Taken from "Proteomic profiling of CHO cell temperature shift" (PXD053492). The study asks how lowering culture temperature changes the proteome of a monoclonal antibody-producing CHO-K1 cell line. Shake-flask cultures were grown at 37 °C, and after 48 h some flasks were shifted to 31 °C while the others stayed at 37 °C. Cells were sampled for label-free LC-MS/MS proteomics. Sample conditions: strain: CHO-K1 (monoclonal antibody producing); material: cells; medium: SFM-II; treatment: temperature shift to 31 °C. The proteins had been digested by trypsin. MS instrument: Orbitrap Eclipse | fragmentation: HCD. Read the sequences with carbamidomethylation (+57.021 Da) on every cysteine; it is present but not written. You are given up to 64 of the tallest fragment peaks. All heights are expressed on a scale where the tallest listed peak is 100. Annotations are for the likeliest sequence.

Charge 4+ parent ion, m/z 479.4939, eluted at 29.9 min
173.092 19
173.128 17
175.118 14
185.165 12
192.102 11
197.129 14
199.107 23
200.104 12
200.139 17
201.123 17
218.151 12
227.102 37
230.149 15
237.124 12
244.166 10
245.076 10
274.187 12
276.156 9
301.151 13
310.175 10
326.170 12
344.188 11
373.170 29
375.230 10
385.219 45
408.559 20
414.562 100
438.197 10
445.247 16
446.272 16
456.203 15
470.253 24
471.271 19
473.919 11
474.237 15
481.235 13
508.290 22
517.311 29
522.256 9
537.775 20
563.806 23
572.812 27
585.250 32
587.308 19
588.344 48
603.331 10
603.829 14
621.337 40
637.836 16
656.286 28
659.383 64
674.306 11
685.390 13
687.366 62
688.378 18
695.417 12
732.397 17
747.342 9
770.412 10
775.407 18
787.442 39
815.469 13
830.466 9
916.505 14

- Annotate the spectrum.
  y2: 276.156
y3: 375.230
y6: 687.366
y6^2: 344.188
y7: 815.469
y8: 916.505
y9^2: 508.290
y10^2: 572.812
y11^2: 621.337
y11^3: 414.562
b3^2: 173.092
b6: 674.306
y10-18^2: 563.806
b4-18: 456.203
b5-18: 585.250
b6-18: 656.286
internal PEV: 326.170

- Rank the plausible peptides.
  ESKEEAPEVTKPSQVEK
How sure: 99%
Likely co-fragmented peptide: TAQAAAALSR (2+, m/z 480.26): y1 175.118, b3 301.151, y4 446.272, y5 517.311, y6 588.344, y7 659.383, y8 787.442